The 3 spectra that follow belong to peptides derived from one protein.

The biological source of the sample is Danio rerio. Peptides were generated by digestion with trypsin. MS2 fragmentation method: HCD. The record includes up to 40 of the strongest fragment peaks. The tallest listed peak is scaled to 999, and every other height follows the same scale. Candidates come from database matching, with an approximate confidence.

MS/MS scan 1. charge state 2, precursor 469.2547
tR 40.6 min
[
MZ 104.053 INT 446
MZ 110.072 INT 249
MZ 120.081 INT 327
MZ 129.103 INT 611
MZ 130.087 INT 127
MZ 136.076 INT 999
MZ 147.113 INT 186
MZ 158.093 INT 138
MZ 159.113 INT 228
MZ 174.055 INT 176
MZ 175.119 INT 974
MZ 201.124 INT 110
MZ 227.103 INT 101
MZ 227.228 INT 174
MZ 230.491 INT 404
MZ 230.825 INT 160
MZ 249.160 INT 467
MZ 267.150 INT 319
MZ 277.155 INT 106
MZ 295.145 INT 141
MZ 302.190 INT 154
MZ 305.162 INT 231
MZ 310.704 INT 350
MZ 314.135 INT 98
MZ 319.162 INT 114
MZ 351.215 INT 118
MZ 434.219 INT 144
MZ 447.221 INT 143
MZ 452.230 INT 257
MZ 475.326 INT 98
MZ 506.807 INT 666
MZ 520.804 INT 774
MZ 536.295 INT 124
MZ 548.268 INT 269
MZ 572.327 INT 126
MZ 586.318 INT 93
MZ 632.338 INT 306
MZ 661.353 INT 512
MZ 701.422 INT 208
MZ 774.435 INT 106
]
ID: YLLTGAGDK
Posterior probability: 99%
Annotation:
  147.113 y1+
  319.162 y3+
  447.221 y5+
  548.268 y6+
  661.353 y7+
  774.435 y8+
  277.155 b2+
  129.103 y1-H2O+
  130.087 y1-NH3+
  249.160 a2+
  136.076 imm. Y

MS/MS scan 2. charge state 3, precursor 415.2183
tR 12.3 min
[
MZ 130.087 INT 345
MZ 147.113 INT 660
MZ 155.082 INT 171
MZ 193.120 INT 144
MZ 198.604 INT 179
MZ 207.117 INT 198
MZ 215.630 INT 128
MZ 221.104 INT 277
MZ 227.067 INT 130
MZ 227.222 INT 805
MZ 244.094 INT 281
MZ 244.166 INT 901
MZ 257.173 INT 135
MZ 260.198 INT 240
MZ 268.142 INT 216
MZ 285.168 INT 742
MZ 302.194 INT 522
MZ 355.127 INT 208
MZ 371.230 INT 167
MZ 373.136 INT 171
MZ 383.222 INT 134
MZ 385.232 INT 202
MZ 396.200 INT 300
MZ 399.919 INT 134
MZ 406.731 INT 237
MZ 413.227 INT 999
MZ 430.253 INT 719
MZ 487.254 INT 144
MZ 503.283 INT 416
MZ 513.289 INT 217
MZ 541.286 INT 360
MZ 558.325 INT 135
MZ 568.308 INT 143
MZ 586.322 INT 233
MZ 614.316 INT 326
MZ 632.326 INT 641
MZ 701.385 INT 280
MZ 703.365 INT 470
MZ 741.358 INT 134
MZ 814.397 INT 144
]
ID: RQQQAEDQLK
Posterior probability: 99%
Annotation:
  147.113 y1+
  260.198 y2+
  503.283 y4+
  632.326 y5+
  703.365 y6+
  285.168 b2+
  413.227 b3+
  207.117 b3++
  541.286 b4+
  130.087 y1-NH3+
  371.230 y3-NH3+
  614.316 y5-H2O+
  814.397 y7-NH3+
  268.142 b2-NH3+
  396.200 b3-NH3+
  198.604 b3-NH3++
  257.173 a2+
  385.232 a3+
  513.289 a4+
  244.094 internal-DQ
  355.127 internal-EDQ-H2O
  373.136 internal-EDQ

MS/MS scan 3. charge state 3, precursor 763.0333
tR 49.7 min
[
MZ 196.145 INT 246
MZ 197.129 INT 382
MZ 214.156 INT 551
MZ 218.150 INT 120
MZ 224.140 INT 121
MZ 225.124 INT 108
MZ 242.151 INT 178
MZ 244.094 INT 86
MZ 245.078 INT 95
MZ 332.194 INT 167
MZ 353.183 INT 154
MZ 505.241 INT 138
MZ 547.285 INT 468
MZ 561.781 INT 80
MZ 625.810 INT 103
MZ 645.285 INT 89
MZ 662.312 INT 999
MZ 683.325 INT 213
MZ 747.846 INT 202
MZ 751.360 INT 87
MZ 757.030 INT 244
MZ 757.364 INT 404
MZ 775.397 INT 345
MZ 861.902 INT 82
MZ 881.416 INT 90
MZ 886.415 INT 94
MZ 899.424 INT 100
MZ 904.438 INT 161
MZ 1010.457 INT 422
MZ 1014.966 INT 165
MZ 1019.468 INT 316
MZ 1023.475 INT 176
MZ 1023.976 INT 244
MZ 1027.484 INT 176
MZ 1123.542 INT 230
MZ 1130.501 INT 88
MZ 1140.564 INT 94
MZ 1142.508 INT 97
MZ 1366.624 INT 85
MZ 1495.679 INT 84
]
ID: QIQQERDELQDEIN[Deamidated]SQNAK
Posterior probability: 95%
Annotation:
  218.150 y2+
  332.194 y3+
  547.285 y5+
  662.312 y6+
  775.397 y7+
  904.438 y8+
  1019.468 y9+
  1023.475 y17++
  242.151 b2+
  1027.484 b8+
  1140.564 b9+
  645.285 y6-NH3+
  1130.501 y10-NH3+
  1014.966 y17-NH3++
  224.140 b2-H2O+
  225.124 b2-NH3+
  353.183 b3-NH3+
  881.416 b7-NH3+
  1010.457 b8-NH3+
  505.241 b8-H2O++
  1123.542 b9-NH3+
  561.781 b9-H2O++
  625.810 b10-H2O++
  1366.624 b11-NH3+
  683.325 b11-H2O++
  1495.679 b12-NH3+
  747.846 b12-H2O++
  861.902 b14-H2O++
  214.156 a2+
  757.030 p-H2O+++
  757.364 p-NH3+++
  244.094 internal-QD
  245.078 internal-DE
  1023.976 y17++ iso1

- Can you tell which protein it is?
  Myosin-9a isoform X1 (myh9a, A0A8M2BD16).